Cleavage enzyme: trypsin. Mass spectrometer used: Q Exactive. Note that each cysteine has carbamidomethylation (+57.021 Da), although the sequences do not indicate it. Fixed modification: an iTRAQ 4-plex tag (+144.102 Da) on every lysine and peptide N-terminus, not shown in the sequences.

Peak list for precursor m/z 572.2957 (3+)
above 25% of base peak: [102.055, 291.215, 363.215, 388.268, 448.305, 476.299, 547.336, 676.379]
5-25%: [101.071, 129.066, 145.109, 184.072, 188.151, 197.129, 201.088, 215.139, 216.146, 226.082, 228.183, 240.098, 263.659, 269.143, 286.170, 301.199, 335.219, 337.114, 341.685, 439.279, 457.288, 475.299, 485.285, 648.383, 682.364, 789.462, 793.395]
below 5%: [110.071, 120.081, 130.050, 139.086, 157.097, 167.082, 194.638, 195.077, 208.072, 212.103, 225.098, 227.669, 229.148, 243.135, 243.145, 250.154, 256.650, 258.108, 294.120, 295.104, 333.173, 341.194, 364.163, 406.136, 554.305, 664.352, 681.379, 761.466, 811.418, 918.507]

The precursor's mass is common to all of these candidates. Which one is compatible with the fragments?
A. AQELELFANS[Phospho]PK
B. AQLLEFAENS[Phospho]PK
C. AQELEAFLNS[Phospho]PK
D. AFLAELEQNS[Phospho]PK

Result: D, AFLAELEQNS[Phospho]PK. A count of matched b and y ions gives 4 for A, 5 for B, 4 for C and 10 for D.

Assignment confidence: 0.99
Assignments: 101.071 imm(Q); 102.055 imm(E); 120.081 imm(F); 145.109 intact tag; 188.151 a(1); 194.638 y(2)++; 201.088 AE internal; 215.139 EL-CO internal; 216.146 b(1); 229.148 y(3)-H3PO4++; 240.098 EQ-H2O internal; 243.135 EL internal; 258.108 EQ internal; 286.170 y(4)-H3PO4++; 291.215 y(1); 335.219 a(2); 363.215 b(2); 388.268 y(2); 448.305 a(3); 457.288 y(3)-H3PO4; 476.299 b(3); 547.336 b(4); 648.383 a(5); 676.379 b(5); 761.466 a(6); 789.462 b(6); 918.507 b(7)